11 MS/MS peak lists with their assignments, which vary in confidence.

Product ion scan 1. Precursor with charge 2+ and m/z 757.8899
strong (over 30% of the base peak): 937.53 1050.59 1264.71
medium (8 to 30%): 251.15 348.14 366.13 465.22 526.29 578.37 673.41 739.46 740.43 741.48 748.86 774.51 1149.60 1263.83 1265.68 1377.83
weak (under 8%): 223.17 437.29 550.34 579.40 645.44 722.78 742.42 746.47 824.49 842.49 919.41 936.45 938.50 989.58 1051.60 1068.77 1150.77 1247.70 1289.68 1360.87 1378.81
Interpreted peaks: a2 at 223.17, b2 at 251.15, b3-H2O at 348.14, b3 at 366.13, a4 at 437.29, b4 at 465.22, y5 at 526.29, a5 at 550.34, b5 at 578.37, b5 M+1 at 579.40, b11 2+ at 645.44, y6 at 673.41, b6 at 741.48, b6 M+1 at 742.42, parent-H2O 2+ at 748.86, y7 at 774.51, b7-H2O at 824.49, b7 at 842.49, y8-H2O at 919.41, y8 at 937.53, y8 M+1 at 938.50, b8 at 989.58, y9 at 1050.59, y9 M+1 at 1051.60, y10 at 1149.60, y10 M+1 at 1150.77, y11-NH3 at 1247.70, y11 at 1264.71, y11 M+1 at 1265.68, b11 at 1289.68, y12 at 1377.83, y12 M+1 at 1378.81
Proposed sequence: HIDVLYTFGNEAK[+8.0142] (prob. 0.99)
Modified residues: a heavy SILAC label on K13
Molecular formula: C63[13C]6H103N15[15N]2O21
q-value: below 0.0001

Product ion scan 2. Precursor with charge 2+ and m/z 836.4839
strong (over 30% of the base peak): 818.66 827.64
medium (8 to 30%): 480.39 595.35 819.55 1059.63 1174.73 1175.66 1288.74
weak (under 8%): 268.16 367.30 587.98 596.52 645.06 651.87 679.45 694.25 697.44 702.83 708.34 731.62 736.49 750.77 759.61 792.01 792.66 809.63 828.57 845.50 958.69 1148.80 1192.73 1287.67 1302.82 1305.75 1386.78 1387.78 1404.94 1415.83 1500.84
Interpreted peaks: y2 at 268.16, y3 at 367.30, y4 at 480.39, b5-H2O or y5 at 595.35, y11 2+ at 651.87, b6-NH3 at 697.44, y6 at 731.62, parent-H2O 2+ at 827.64, y7 at 845.50, y8 at 958.69, y9 or b9-H2O at 1059.63, y10 at 1174.73, y10 M+1 at 1175.66, b10 at 1192.73, b11-H2O at 1287.67, b11-NH3 at 1288.74, y11 at 1302.82, b11 at 1305.75, b12-H2O at 1386.78, b12-NH3 at 1387.78, b12 at 1404.94, y12 at 1415.83, b13-NH3 at 1500.84
Proposed sequence: QQIQDTLNK[+8.0142]DIVIK[+8.0142] (prob. 0.99)
Modified residues: a heavy SILAC label on K9 and a heavy SILAC label on K14
Molecular formula: C60[13C]12H126N16[15N]4O24
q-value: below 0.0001

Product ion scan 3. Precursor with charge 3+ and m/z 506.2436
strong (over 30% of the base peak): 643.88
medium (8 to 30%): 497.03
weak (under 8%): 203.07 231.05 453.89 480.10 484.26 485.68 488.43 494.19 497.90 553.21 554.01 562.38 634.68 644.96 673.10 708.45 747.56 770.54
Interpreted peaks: a2 at 203.07, b2 at 231.05, y9 2+ at 562.38, y10 2+ at 643.88, y11 2+ at 708.45
Proposed sequence: TEYEMTQDLK[+8.0142]DK[+8.0142] (prob. 0.90)
Modified residues: a heavy SILAC label on K10 and a heavy SILAC label on K12
Molecular formula: C51[13C]12H101N11[15N]4O25S
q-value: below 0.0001

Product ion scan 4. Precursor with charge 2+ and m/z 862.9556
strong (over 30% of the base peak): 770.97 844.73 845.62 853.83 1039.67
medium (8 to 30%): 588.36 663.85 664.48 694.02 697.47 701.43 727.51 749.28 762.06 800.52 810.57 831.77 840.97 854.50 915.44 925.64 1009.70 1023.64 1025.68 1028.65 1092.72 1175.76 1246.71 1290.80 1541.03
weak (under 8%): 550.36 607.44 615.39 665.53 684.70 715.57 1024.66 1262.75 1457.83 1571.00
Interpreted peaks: b5 at 550.36, y10 2+ at 588.36, b12 2+ at 694.02, y6 at 697.47, y12 2+ at 727.51, y13-H2O 2+ at 762.06, y13 2+ at 770.97, b7 at 800.52, y7 at 810.57, parent-H2O 2+ at 853.83, b8 at 915.44, y8 at 925.64, b9 at 1028.65, y9 at 1039.67, y10 at 1175.76, y11 at 1290.80, b13 at 1457.83, y13 at 1541.03, b14 at 1571.00
Proposed sequence: AISYDK[+8.0142]NDITQEAIK[+8.0142] (prob. 0.99)
Modified residues: a heavy SILAC label on K6 and a heavy SILAC label on K15
Molecular formula: C62[13C]12H121N15[15N]4O27
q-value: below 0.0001

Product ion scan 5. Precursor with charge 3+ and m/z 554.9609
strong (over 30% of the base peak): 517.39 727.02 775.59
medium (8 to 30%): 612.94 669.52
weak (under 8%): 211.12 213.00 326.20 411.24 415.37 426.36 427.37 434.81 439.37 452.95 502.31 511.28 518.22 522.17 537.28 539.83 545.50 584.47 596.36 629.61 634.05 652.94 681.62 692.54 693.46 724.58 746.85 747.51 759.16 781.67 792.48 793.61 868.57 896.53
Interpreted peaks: b3 at 326.20, y7 2+ at 434.81, y14 3+ at 517.39, y5 at 545.50, y10 2+ at 584.47, y11 2+ at 612.94, b12 2+ at 652.94, y12 2+ at 669.52, y13 2+ at 727.02, b14 2+ at 759.16, y14 2+ at 775.59
Proposed sequence: LPDIGEGIH[+57.0215]EGEIVK (prob. 0.55) or LPDIGEGIHE[+57.0215]GEIVK (prob. 0.10) or LPDIGEGIHEGE[+57.0215]IVK (prob. 0.05)

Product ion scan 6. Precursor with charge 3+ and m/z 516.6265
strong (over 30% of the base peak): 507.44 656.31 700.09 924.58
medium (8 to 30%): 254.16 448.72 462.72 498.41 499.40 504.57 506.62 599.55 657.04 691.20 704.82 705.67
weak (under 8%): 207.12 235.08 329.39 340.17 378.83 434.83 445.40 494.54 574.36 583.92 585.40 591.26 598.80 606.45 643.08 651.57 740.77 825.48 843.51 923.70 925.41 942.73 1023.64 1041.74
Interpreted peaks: y5 2+ at 254.16, b4-H2O at 445.40, b8-H2O 2+ at 462.72, y5 at 507.44, b5-H2O at 574.36, y6 at 606.45, b7-H2O at 825.48, b7 at 843.51, b8-H2O at 924.58, b8-H2O M+1 at 925.41, b8 at 942.73, b9-H2O at 1023.64, b9 at 1041.74
Proposed sequence: EGYLEK[+8.0142]DVVPIAAK[+8.0142] (prob. 0.80)

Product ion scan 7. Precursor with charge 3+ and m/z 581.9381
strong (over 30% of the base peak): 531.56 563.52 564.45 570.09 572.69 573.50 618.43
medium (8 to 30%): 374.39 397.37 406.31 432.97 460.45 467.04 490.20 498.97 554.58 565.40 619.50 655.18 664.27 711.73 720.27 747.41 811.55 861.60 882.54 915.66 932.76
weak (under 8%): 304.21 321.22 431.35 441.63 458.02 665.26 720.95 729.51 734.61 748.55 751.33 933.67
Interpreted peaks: y2 at 304.21, y6 2+ at 374.39, b6 2+ at 406.31, y7 2+ at 431.35, b7-H2O 2+ at 432.97, y8-H2O 2+ at 458.02, y8 2+ at 467.04, b8 2+ at 498.97, y4 at 531.56, b9-H2O 2+ at 554.58, b9 2+ at 563.52, y5 at 618.43, y5 M+1 at 619.50, b12-H2O 2+ at 711.73, y6-H2O at 729.51, y6 at 747.41, y6 M+1 at 748.55, b6 at 811.55, y7 at 861.60, b7 at 882.54, y8 at 932.76, y8 M+1 at 933.67
Proposed sequence: MRQTFM[+15.9949]ANESNIER with an M+1 precursor (prob. 0.75) or M[+15.9949]RQTFMANESNIER with an M+1 precursor (prob. 0.20)

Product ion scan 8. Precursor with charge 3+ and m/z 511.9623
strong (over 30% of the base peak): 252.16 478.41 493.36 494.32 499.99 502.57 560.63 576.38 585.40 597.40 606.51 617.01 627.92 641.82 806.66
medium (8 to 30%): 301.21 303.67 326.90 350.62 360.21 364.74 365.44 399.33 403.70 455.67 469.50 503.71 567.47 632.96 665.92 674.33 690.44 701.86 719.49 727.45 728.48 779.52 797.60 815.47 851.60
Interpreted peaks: y2 at 252.16, y6 2+ at 360.21, b6 2+ at 364.74, b7-H2O 2+ at 399.33, y7 2+ at 403.70, y8 2+ at 469.50, y4 at 478.41, y10-H2O 2+ at 567.47, y10 2+ at 576.38, b10 2+ at 585.40, b5 at 597.40, y5 at 606.51, b11-H2O 2+ at 632.96, b11 2+ at 641.82, b12 2+ at 690.44, y12 2+ at 701.86, y6 at 719.49, b6 at 728.48, y7 at 806.66, b7 at 815.47
Proposed sequence: MK[+8.0142]DTLMSIQIIPK[+8.0142] (prob. 0.99)
Modified residues: a heavy SILAC label on K2 and a heavy SILAC label on K13
Molecular formula: C55[13C]12H120N12[15N]4O19S2
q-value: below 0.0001

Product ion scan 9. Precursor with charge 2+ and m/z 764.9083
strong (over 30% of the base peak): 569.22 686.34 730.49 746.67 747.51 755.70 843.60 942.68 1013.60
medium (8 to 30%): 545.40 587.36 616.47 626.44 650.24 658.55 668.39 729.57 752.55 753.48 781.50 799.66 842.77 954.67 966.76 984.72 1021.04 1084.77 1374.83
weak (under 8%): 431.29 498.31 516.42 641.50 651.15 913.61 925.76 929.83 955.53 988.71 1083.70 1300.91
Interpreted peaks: y3 at 431.29, b5-H2O at 498.31, b5 at 516.42, y4 at 545.40, b6 at 587.36, y5 at 616.47, b7-H2O at 668.39, b7 at 686.34, y6 at 730.49, parent-H2O 2+ at 755.70, b8-H2O at 781.50, b8 at 799.66, y7 at 843.60, b9 at 913.61, y8-NH3 at 925.76, y8 at 942.68, b10 at 984.72, y9 at 1013.60, y10 at 1084.77, y12 at 1300.91, b13 at 1374.83
Proposed sequence: EVSEAAVLNANYIK[+8.0142] (prob. 0.99)
Modified residues: a heavy SILAC label on K14
Molecular formula: C61[13C]6H109N15[15N]2O23
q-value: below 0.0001

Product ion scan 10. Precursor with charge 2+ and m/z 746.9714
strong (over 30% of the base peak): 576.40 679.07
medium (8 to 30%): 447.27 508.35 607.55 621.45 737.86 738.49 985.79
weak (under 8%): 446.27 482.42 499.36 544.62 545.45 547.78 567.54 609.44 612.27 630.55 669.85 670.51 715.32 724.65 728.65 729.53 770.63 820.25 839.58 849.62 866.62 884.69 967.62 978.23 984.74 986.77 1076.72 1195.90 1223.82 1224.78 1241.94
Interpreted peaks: b4 at 508.35, y9 2+ at 576.40, y5 at 609.44, b10 2+ at 621.45, parent-H2O 2+ at 737.86, b7-H2O at 866.62, b7 at 884.69, y8 at 985.79, y8 M+1 at 986.77, b9-H2O at 1076.72, b10-H2O at 1223.82, b10 at 1241.94
Proposed sequence: LIDR[+10.0083]PIR[+10.0083]PLFPK[+8.0142] (prob. 0.99)
Modified residues: a heavy SILAC label on R4, a heavy SILAC label on R7 and a heavy SILAC label on K12
Molecular formula: C52[13C]18H117N9[15N]10O15
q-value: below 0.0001

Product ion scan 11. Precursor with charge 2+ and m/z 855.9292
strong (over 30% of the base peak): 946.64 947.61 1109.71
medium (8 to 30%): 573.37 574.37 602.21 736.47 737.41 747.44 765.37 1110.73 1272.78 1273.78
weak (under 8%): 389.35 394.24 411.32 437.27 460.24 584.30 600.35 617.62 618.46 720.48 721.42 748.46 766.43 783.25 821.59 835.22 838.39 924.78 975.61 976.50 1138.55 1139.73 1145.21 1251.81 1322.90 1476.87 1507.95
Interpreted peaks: y4 at 389.35, a4 at 411.32, y5 at 460.24, y6 at 573.37, a5 at 574.37, b5-H2O at 584.30, b5 at 602.21, y7 at 736.47, a6 at 737.41, b6-H2O at 747.44, b6-H2O M+1 at 748.46, b6 at 765.37, b6 M+1 at 766.43, y9 at 946.64, y9 M+1 at 947.61, b8 at 975.61, b8 M+1 at 976.50, y10 at 1109.71, y10 M+1 at 1110.73, b9 at 1138.55, b9 M+1 at 1139.73, b10 at 1251.81, y11 at 1272.78, y11 M+1 at 1273.78, b11 at 1322.90, y13 at 1476.87, b13 at 1507.95
Proposed sequence: FSGFYYPLYLAGQGK (prob. 0.99)
Modified residues: none
Molecular formula: C85H115N17O21
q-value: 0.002

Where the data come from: The biological source of the sample is Staphylococcus aureus subsp. aureus str. Newman. The proteins were cleaved with trypsin. The fragment scans are low resolution (about ±0.5 m/z).